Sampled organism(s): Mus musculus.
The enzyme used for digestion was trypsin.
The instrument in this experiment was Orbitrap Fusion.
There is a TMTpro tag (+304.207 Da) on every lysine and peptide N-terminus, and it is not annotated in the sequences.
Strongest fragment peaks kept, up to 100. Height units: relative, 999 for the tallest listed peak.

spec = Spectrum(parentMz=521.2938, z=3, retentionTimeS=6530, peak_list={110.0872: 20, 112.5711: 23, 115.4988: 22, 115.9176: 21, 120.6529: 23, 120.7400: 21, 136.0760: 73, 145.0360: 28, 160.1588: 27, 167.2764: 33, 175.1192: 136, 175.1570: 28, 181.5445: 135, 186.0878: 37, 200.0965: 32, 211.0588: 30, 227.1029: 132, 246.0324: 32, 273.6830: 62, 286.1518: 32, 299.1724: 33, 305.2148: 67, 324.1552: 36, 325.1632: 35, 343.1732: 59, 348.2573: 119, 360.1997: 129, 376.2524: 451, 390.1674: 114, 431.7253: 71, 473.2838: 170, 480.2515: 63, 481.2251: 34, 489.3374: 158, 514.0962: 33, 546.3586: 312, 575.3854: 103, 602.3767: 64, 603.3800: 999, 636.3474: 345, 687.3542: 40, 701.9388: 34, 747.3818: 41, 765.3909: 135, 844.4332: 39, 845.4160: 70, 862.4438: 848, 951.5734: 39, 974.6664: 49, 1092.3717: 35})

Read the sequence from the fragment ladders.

Converting the precursor at m/z 521.2938 (3+) to neutral mass gives 1560.860 Da.

In the y series, reading runs from the C-terminus and begins at water plus a proton (19.018):
y1 175.1192: +156.1014 = R
y3 360.1997: +185.0805 = a mass that would fit A + N, or G + Q
y4 473.2838: +113.0841 = L/I
y5 636.3474: +163.0636 = Y
y6 765.3909: +129.0435 = E
y7 862.4438: +97.0529 = P
Whole peptide (MH+) minus the last y ion: 699.42 = an open gap

b ladder from the N-terminus, baseline proton = 1.007:
b1 376.2524: +375.2451 = A with the terminal +304.21
b2 489.3374: +113.0850 = L/I
b3 546.3586: +57.0212 = G
b4 603.3800: +57.0214 = G

b 603.3800 plus y 862.4438 differs from the neutral mass plus two protons by 97.05 = P

These singly charged ions give only part of the sequence: ALGGPPEYL[185.0805 Da]R. Each L may be isoleucine.

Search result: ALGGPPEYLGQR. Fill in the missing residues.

185.0805 Da is GQ, whose residues add up to 185.080.
Calculated mass 1560.858 Da; observed 1560.860 Da.

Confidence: 99%
Labelled peaks: immonium Y (136.0760) | y1 (175.1192) | internal GQ (186.0878) | internal PE (227.1029) | y2-NH3 (286.1518) | internal LGQ (299.1724) | intact tag (305.2148) | internal PPE (324.1552) | y3-NH3 (343.1732) | a1 (348.2573) | y3 (360.1997) | b1 (376.2524) | internal PEY (390.1674) | y7++ (431.7253) | y4 (473.2838) | y8++ (480.2515) | b2 (489.3374) | b3 (546.3586) | a4 (575.3854) | b4 (603.3800) | y5 (636.3474) | y6-H2O (747.3818) | y6 (765.3909) | y7-H2O (844.4332) | y7-NH3 (845.4160) | y7 (862.4438)